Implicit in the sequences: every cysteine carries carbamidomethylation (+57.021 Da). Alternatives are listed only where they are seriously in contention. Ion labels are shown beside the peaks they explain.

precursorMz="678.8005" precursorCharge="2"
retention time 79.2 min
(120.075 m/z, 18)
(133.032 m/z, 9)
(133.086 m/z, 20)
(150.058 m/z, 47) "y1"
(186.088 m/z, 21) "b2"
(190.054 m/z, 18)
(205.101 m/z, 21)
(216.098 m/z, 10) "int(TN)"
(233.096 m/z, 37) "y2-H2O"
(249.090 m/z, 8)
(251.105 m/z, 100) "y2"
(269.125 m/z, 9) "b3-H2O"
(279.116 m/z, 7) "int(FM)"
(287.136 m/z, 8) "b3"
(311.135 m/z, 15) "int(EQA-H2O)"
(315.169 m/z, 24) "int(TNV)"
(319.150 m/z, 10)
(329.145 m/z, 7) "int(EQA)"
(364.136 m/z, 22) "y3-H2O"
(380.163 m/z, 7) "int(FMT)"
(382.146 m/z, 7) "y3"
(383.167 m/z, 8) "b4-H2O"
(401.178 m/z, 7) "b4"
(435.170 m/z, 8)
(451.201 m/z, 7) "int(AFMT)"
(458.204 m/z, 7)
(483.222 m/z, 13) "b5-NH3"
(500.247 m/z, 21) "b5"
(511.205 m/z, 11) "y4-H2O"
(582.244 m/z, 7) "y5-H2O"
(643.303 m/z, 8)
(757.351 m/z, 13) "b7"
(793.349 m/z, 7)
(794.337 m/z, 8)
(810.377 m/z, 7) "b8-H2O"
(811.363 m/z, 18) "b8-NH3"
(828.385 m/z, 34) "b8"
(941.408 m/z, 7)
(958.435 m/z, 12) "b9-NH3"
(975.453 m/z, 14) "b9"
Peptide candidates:
#1 NATNVEQAFMTM (confidence 99%)
Modified residues: none
Calculated monoisotopic mass: 1355.5850 Da
Mass error: +1.1 ppm
Intensity explained: 77%
Bonds covered: 9 of 11
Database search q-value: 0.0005
Cleavage: one end was not made by the enzyme
Order not shown by the fragments: N1-A2, E6-Q7

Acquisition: Species in the dataset: Homo sapiens and Mus musculus. The study develops two clickable isoprenoid analogues (YnF and YnGG) to enrich and quantify prenylated proteins in living cells by chemical proteomics. Designs include probe labelling with click chemistry and pull-down, inhibitor treatments such as the farnesyl transferase inhibitor Tipifarnib at several doses, and a Rep-1 knockout disease model for Choroideremia. The proteins underwent trypsin digestion. The measurements were made on Q Exactive.